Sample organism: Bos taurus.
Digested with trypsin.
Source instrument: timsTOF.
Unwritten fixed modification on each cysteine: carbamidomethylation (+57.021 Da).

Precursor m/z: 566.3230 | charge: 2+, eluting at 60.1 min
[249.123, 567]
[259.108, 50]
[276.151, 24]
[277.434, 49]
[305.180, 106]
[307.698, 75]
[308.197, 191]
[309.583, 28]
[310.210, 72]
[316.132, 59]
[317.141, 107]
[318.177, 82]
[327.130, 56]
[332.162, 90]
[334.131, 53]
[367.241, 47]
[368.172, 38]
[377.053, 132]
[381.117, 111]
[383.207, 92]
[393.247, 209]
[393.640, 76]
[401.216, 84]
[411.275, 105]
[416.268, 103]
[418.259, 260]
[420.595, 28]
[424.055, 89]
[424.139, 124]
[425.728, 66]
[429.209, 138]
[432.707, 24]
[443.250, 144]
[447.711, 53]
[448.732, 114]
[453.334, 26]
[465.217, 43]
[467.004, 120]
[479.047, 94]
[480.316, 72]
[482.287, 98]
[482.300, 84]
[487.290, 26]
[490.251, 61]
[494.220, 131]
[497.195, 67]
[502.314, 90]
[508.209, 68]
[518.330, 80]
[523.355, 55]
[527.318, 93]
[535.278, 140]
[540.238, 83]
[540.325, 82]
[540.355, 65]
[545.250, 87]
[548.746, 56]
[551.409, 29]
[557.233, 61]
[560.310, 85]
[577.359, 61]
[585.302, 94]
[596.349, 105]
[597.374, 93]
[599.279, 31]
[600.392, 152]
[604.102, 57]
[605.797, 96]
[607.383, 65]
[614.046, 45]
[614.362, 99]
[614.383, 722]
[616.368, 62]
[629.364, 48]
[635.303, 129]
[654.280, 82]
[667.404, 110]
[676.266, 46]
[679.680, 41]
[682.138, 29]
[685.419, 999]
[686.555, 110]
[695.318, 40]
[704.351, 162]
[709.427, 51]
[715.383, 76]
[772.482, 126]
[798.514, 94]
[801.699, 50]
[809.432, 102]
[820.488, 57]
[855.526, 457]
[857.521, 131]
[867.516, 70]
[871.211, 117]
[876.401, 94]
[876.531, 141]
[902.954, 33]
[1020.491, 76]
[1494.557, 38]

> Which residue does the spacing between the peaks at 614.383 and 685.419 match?
A residue mass of 71.037, that of alanine (A), matches the observed gap of 71.036.

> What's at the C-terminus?
K, that is, lysine.

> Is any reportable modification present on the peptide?
No, none to report.

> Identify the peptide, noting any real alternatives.
  EFGIAPVITGK, probability 99%

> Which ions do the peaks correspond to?
305.180 is y3 +TGK, 418.259 is y4 +I, 614.383 is y6 +PV, 307.698 is y6²⁺, 685.419 is y7 +A, 798.514 is y8 +I, 855.526 is y9 +G, 667.404 is y7-H2O, 259.108 is b2-H2O, 316.132 is b3-H2O, 429.209 is b4-H2O, 249.123 is a2, 310.210 is int. PVI, 318.177 is int. FGI

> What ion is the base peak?
That's y7 at m/z 685.419, in other words the last 7 residues (APVITGK), charge 1+.